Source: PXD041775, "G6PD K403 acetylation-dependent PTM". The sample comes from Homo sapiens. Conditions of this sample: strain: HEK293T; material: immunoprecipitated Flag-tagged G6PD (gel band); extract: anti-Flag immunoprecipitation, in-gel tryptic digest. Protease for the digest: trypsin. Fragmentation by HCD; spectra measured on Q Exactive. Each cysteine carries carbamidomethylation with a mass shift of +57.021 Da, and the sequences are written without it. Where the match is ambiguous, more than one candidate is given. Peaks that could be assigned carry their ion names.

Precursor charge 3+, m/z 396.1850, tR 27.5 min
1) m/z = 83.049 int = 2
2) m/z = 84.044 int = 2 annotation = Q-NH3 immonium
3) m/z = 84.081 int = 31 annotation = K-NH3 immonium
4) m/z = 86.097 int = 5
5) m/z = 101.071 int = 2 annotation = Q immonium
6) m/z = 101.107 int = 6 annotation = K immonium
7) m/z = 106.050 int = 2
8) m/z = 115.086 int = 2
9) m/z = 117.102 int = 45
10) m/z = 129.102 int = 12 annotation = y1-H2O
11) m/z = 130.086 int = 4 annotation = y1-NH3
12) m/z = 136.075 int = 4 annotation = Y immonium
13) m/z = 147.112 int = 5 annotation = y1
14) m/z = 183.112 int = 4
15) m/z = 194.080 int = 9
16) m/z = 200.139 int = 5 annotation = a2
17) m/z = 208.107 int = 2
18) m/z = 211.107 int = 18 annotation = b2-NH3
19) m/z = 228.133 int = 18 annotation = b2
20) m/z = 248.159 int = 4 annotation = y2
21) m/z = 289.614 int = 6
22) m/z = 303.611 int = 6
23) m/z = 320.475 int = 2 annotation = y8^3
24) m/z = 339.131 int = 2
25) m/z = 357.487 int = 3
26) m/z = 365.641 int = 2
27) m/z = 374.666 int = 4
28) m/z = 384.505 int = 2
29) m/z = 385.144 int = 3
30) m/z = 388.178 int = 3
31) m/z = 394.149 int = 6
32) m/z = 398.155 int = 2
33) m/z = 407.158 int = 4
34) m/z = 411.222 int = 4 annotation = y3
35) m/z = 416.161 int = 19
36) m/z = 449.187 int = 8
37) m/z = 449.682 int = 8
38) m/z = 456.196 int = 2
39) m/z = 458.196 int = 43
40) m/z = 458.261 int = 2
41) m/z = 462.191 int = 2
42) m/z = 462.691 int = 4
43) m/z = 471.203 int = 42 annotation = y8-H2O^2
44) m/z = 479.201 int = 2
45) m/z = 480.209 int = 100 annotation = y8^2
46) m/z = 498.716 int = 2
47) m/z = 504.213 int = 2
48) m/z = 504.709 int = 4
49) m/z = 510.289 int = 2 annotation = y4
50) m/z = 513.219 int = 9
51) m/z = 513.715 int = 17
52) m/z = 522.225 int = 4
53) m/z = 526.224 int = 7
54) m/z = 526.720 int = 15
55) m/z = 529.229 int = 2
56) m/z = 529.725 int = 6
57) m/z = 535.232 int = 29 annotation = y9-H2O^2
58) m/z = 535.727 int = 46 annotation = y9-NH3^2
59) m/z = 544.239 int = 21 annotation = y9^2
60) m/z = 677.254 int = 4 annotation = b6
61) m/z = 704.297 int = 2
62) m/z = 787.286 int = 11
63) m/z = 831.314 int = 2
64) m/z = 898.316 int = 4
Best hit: VQPNEAVYTK with a calcium ion in place of two protons (+37.947 Da) (unlocalised)
Assignment confidence: fairly high, 90%
Other possibilities: none close
Protein: Glucose-6-phosphate 1-dehydrogenase (G6PD, P11413)
Organism: Homo sapiens
Precursor neutral mass: 1185.533 Da